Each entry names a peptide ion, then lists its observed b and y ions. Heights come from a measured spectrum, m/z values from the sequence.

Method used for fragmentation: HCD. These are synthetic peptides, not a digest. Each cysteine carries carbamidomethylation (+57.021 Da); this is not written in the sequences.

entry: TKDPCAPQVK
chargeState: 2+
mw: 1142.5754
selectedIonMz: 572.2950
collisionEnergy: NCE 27
data:
  799.413: 1000  # y7
  914.440: 649  # y8
  345.177: 543  # b3
  230.150: 397  # b2
  471.293: 144  # y4
  400.210: 114  # y7^2+
  521.771: 91  # y9^2+
  147.113: 49  # y1
  542.330: 47  # y5
  673.297: 46  # b6
  997.477: 46  # b9
  457.724: 43  # y8^2+
  702.360: 41  # y6
  898.409: 38  # b8
  246.181: 26  # y2
  449.708: 21  # b8^2+
  499.242: 21  # b9^2+
  602.260: 9  # b5
  351.684: 7  # y6^2+
  442.230: 6  # b4

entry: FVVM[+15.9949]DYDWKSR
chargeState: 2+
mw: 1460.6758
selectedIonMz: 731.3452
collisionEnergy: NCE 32
data:
  247.144: 1000  # b2
  608.275: 808  # b5
  608.277: 808  # y9^2+
  969.442: 807  # y7
  854.416: 509  # y6
  1215.546: 473  # y9
  1116.478: 470  # y8
  558.743: 455  # y8^2+
  576.325: 438  # y4
  691.352: 342  # y5
  262.151: 215  # y2
  346.213: 192  # b3
  657.811: 173  # y10^2+
  390.246: 173  # y3
  175.119: 155  # y1
  485.225: 43  # y7^2+
  427.711: 42  # y6^2+
  493.248: 22  # b4

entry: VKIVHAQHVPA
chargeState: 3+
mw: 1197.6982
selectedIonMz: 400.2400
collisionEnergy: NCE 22
data:
  187.108: 1000  # y2
  506.806: 559  # b9^2+
  457.272: 444  # b8^2+
  486.275: 189  # y9^2+
  550.322: 149  # y10^2+
  913.537: 126  # b8
  228.171: 45  # b2
  289.195: 35  # b5^2+
  286.176: 28  # y3
  622.331: 22  # y6
  776.478: 20  # b7
  429.733: 20  # y8^2+
  380.198: 18  # y7^2+

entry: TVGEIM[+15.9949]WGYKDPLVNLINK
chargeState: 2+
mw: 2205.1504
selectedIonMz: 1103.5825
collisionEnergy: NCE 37
data:
  261.156: 1000  # y2
  201.123: 488  # b2
  387.187: 397  # b4
  910.572: 361  # y8
  601.367: 347  # y5
  258.145: 310  # b3
  374.240: 289  # y3
  147.113: 214  # y1
  1373.779: 141  # y12
  1296.593: 140  # b11
  487.324: 125  # y4
  500.271: 123  # b5
  687.393: 114  # y12^2+
  860.424: 107  # b15^2+
  1559.858: 92  # y13
  1316.757: 82  # y11

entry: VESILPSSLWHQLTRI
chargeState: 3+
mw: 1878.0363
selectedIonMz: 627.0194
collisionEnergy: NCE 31
data:
  669.370: 1000  # y11^2+
  725.912: 320  # y12^2+
  229.118: 311  # b2
  726.403: 290  # b7
  1337.732: 230  # y11
  767.452: 181  # y6
  825.970: 160  # y14^2+
  953.532: 144  # y7
  316.150: 117  # b3
  630.393: 116  # y5
  620.844: 72  # y10^2+
  577.327: 55  # y9^2+
  502.335: 55  # y4
  1240.680: 54  # y10
  389.251: 46  # y3
  429.234: 44  # b4
  1153.648: 37  # y9
  1066.616: 30  # y8
  384.230: 27  # y6^2+
  477.269: 24  # y7^2+
  288.203: 23  # y2
  782.454: 22  # y13^2+
  890.491: 21  # y15^2+
  533.811: 13  # y8^2+
  542.318: 12  # b5
  1450.817: 9  # y12
  132.102: 7  # y1

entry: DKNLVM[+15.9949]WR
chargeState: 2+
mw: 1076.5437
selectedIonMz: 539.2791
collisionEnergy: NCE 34
data:
  834.429: 1000  # y6
  607.302: 808  # y4
  244.129: 798  # b2
  720.386: 659  # y5
  508.234: 485  # y3
  358.172: 448  # b3
  481.766: 394  # y7^2+
  361.198: 256  # y2
  175.119: 245  # y1
  471.256: 163  # b4
  570.325: 54  # b5
  359.184: 54  # b6^2+
  717.360: 13  # b6
  360.697: 12  # y5^2+
  304.155: 4  # y4^2+
  417.718: 4  # y6^2+

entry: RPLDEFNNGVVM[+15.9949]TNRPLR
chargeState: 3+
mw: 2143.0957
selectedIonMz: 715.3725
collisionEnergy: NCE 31
data:
  482.272: 1000  # b4
  175.119: 958  # y1
  994.505: 828  # y17^2+
  831.923: 804  # y14^2+
  1043.490: 678  # b9
  522.249: 612  # b9^2+
  385.256: 482  # y3
  985.499: 453  # b17^2+
  1142.559: 348  # b10
  872.426: 246  # b7
  889.436: 244  # y15^2+
  611.315: 203  # b5
  767.401: 200  # y13^2+
  758.383: 174  # b6
  945.978: 162  # y16^2+
  328.204: 159  # y5^2+
  367.245: 153  # b3
  571.783: 146  # b10^2+
  378.727: 120  # y6^2+
  254.161: 119  # b2
  1241.627: 100  # b11
  493.738: 94  # b8^2+
  880.431: 94  # b15^2+
  903.483: 93  # y7

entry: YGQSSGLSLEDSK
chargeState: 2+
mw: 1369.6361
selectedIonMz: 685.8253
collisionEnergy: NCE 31
data:
  1022.500: 1000  # y10
  678.330: 773  # y6
  935.468: 707  # y9
  848.436: 634  # y8
  234.145: 519  # y2
  478.214: 344  # y4
  147.113: 334  # y1
  349.151: 312  # b3
  221.092: 308  # b2
  1207.580: 295  # y12
  591.298: 224  # y5
  791.415: 182  # y7
  468.238: 121  # y9^2+
  436.183: 105  # b4
  1150.559: 65  # y11
  575.783: 58  # y11^2+

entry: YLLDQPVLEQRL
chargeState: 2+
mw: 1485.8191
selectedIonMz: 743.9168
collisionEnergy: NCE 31
data:
  854.509: 1000  # y7
  277.155: 435  # b2
  1097.595: 382  # y9
  982.568: 273  # y8
  1210.679: 249  # y10
  658.388: 146  # y5
  545.304: 121  # y4
  416.262: 113  # y3
  505.266: 71  # b4
  757.457: 70  # y6
  390.239: 40  # b3
  427.758: 38  # y7^2+
  633.324: 36  # b5
  288.203: 22  # y2
  1323.763: 17  # y11
  132.102: 11  # y1

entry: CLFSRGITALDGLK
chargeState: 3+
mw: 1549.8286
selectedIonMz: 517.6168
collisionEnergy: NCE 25
data:
  639.364: 1000  # y12^2+
  565.830: 149  # y11^2+
  274.122: 122  # b2
  717.414: 120  # y7
  695.906: 110  # y13^2+
  317.218: 57  # y3
  147.113: 51  # y1
  616.366: 44  # y6
  545.329: 42  # y5
  721.345: 34  # b6
  417.718: 32  # b7^2+
  359.211: 28  # y7^2+
  834.429: 27  # b7
  468.242: 22  # b8^2+
  432.245: 21  # y4
  421.190: 19  # b3
  503.761: 17  # b9^2+
  522.314: 15  # y10^2+
  361.176: 15  # b6^2+
  887.520: 12  # y9
  560.303: 11  # b10^2+
  260.197: 11  # y2
  332.665: 7  # b5^2+
  702.869: 7  # b13^2+
  1006.514: 6  # b9
  159.113: 6  # y3^2+